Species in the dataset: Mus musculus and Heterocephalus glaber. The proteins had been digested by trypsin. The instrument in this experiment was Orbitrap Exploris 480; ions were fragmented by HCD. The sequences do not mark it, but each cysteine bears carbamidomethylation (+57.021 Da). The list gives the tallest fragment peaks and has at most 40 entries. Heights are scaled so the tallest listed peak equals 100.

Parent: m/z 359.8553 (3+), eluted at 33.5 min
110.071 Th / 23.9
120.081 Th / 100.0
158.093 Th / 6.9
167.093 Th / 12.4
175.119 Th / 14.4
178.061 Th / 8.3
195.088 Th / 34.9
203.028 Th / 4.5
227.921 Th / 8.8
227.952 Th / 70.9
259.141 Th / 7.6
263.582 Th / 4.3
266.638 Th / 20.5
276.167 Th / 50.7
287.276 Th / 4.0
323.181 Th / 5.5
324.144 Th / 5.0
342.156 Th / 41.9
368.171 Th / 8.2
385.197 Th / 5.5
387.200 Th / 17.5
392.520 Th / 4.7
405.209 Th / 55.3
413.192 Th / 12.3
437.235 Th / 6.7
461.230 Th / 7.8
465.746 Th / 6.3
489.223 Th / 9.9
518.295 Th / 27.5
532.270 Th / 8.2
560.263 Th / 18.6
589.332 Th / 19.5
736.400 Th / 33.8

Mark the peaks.
175.119 y(1) +R | 276.167 y(2) +T | 405.209 y(3) +E | 518.295 y(4) +L | 589.332 y(5) +A | 736.400 y(6) +F | 437.235 y(7)++ +H | 465.746 y(8)++ +G | 342.156 b(3) +FGH | 489.223 b(4) +F | 560.263 b(5) +A | 158.093 y(1)-NH3 | 259.141 y(2)-NH3 | 387.200 y(3)-H2O | 324.144 b(3)-H2O | 461.230 a(4) | 532.270 a(5) | 167.093 GH-CO internal | 195.088 GH internal | 413.192 GHFA internal | 110.071 immonium H | 120.081 immonium F

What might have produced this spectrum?
FGHFALETR (99%)